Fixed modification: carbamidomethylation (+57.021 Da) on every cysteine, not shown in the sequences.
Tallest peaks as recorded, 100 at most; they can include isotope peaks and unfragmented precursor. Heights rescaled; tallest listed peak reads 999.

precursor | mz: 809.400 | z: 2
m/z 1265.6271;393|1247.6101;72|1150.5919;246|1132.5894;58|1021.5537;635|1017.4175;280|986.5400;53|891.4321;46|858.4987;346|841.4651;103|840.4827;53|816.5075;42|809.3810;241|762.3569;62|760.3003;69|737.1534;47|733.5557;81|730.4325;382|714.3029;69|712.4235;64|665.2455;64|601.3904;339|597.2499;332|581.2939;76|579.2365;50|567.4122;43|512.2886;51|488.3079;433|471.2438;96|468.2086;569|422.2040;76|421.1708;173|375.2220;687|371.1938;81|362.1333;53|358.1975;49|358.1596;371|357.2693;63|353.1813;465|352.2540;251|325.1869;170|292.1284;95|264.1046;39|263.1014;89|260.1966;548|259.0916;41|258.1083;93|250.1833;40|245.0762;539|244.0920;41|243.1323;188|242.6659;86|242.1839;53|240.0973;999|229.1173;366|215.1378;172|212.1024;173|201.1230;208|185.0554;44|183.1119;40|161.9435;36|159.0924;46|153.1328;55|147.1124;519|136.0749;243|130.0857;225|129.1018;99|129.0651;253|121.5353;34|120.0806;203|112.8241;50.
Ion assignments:
m/z 147.1124: y1
m/z 260.1966: y2
m/z 375.2220: y3
m/z 488.3079: y4
m/z 601.3904: y5
m/z 730.4325: y6
m/z 858.4987: y7
m/z 1021.5537: y8
m/z 1150.5919: y9
m/z 1265.6271: y10
m/z 240.0973: b2
m/z 353.1813: b3
m/z 468.2086: b4
m/z 597.2499: b5
m/z 1017.4175: b8
m/z 129.1018: y1-H2O
m/z 130.0857: y1-NH3
m/z 242.1839: y2-H2O
m/z 358.1975: y3-NH3
m/z 712.4235: y6-H2O
m/z 840.4827: y7-H2O
m/z 841.4651: y7-NH3
m/z 1132.5894: y9-H2O
m/z 1247.6101: y10-H2O
m/z 579.2365: b5-H2O
m/z 212.1024: a2
m/z 325.1869: a3
m/z 201.1230: internal LD-CO
m/z 215.1378: internal EL-CO
m/z 229.1173: internal LD
m/z 243.1323: internal EL
m/z 245.0762: internal DE
m/z 258.1083: internal QE
m/z 292.1284: internal YQ
m/z 358.1596: internal LDE
m/z 371.1938: internal QEL
m/z 421.1708: internal EYQ
m/z 471.2438: internal ELLD
m/z 136.0749: imm Y
Proposed sequence: [Gln->pyro-Glu]-QQLDEYQELLDIK (99%)
PTMs: cyclisation to pyroglutamate on the N-terminus | Formula: C72H112N16O26 | Calculated mass: 1616.7934 Da | From protein: Prelamin-A/C (LMNA, P02545) | Residues: 354-366 | Observed mass: 1616.785 Da | Residues whose order the peaks leave open: Q1-Q2

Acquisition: organism=Homo sapiens. Sample conditions: strain: HCA2-hTert; material: primary fibroblasts; genotype: ATG7 knockout; treatment: heavy SILAC labeling (13C6 Arg, 13C6 Lys); time: 6 days of labeling; medium: SILAC MEM with 15% dialyzed FBS; setting: confluent quiescent culture. MS/MS fragmentation: HCD.